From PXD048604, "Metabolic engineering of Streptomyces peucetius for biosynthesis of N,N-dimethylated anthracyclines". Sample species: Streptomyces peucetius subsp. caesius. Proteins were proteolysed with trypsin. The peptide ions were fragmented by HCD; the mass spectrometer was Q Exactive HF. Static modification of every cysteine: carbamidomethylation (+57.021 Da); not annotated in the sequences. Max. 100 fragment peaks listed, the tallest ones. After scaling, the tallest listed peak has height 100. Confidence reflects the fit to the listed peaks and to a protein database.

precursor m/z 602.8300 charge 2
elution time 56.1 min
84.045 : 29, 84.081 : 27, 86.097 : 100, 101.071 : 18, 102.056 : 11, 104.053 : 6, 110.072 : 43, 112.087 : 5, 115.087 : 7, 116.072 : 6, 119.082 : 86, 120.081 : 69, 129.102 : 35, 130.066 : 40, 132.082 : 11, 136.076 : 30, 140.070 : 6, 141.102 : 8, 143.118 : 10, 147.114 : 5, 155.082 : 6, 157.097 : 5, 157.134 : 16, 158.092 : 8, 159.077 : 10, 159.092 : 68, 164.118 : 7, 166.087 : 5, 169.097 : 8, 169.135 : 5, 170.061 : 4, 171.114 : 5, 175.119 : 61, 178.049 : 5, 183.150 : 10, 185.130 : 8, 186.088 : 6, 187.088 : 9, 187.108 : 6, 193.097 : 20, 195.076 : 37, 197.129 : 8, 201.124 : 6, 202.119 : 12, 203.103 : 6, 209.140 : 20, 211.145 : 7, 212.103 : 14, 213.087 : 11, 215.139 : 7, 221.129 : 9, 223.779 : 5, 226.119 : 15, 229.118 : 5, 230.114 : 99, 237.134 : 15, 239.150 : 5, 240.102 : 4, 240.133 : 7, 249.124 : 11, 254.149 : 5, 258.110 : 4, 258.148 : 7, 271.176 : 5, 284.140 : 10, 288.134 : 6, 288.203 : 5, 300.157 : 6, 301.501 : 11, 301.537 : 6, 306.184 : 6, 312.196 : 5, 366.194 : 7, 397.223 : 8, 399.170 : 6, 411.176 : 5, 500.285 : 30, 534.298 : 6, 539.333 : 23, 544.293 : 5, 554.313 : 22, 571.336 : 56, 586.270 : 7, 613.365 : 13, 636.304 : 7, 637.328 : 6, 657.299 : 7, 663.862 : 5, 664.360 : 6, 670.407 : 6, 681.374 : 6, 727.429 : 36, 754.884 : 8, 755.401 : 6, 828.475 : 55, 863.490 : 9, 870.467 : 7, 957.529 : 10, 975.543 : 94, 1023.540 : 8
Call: TQFTGVPWLR
Estimated probability: 99%
Other possibilities: none close
Mods: none
Theoretical neutral mass: 1203.6400 Da
Mass error: +4.5 ppm
Share of listed intensity explained: 53%
Protein match: Zinc-dependent metalloprotease (OGH68_20405, A0ABY6I997)
Position in protein: 197-206
Stretches of unproven order: T1-Q2, P7-W8
Annotated peaks: 175.119: y1, 288.203: y2, 571.336: y4, 670.407: y5, 727.429: y6, 828.475: y7, 975.543: y8, 230.114: b2, 158.092: y1-NH3, 271.176: y2-NH3, 554.313: y4-NH3, 957.529: y8-H2O, 212.103: b2-H2O, 213.087: b2-NH3, 202.119: a2, 129.102: int GV-CO, 157.097: int GV, 159.077: int TG, 169.135: int VP-CO, 197.129: int VP, 221.129: int FT-CO, 249.124: int FT, 254.149: int GVP, 284.140: int PW, 397.223: int PWL, 84.045: Imm-Q-NH3, 86.097: Imm-L/I, 101.071: Imm-Q, 112.087: Imm-R-NH3, 120.081: Imm-F, 159.092: Imm-W